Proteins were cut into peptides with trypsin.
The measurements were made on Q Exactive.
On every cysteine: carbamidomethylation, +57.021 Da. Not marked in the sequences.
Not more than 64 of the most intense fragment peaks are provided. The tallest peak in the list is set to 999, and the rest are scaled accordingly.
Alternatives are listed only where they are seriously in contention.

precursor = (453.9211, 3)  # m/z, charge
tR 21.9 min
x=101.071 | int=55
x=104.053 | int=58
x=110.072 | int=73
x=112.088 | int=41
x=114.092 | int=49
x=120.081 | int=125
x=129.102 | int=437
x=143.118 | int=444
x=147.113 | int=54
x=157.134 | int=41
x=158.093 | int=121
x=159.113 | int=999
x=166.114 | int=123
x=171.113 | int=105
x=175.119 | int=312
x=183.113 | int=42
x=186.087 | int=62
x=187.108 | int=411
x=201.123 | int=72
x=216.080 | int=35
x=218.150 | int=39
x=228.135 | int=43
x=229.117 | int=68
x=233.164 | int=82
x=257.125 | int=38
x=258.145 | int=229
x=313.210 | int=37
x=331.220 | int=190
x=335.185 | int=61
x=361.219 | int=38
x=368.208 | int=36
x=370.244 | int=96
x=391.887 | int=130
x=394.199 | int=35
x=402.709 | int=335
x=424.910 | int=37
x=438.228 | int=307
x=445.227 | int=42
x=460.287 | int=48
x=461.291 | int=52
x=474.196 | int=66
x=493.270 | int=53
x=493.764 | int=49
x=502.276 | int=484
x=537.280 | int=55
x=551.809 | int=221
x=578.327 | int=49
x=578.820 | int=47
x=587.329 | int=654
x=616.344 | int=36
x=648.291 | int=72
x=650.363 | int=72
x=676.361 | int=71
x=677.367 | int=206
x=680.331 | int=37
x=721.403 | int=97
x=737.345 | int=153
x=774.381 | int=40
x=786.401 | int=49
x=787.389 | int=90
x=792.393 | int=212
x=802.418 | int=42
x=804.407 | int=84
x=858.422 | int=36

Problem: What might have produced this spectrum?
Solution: SVAVKAPGFGDRR
Chance of being right: 0.99

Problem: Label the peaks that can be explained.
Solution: 175.119 is y1, 331.220 is y2, 166.114 is y2 2+, 804.407 is y7, 402.709 is y7 2+, 438.228 is y8 2+, 502.276 is y9 2+, 551.809 is y10 2+, 368.208 is y10 3+, 587.329 is y11 2+, 391.887 is y11 3+, 424.910 is y12 3+, 187.108 is b2, 258.145 is b3, 158.093 is y1-NH3, 313.210 is y2-H2O, 786.401 is y7-H2O, 787.389 is y7-NH3, 394.199 is y7-NH3 2+, 858.422 is y8-NH3, 493.270 is y9-H2O 2+, 493.764 is y9-NH3 2+, 578.327 is y11-H2O 2+, 578.820 is y11-NH3 2+, 159.113 is a2, 143.118 is int(VA-CO), 171.113 is int(VA), 370.244 is int(AVKA), 474.196 is int(PGFGD), 112.088 is R-NH3 immonium, 120.081 is F immonium
Further peaks fit a co-eluting peptide: NAALQYAR, 2+, precursor 453.74. Ions: 186.087 is b2, 257.125 is b3, 537.280 is y4, 650.363 is y5, 721.403 is y6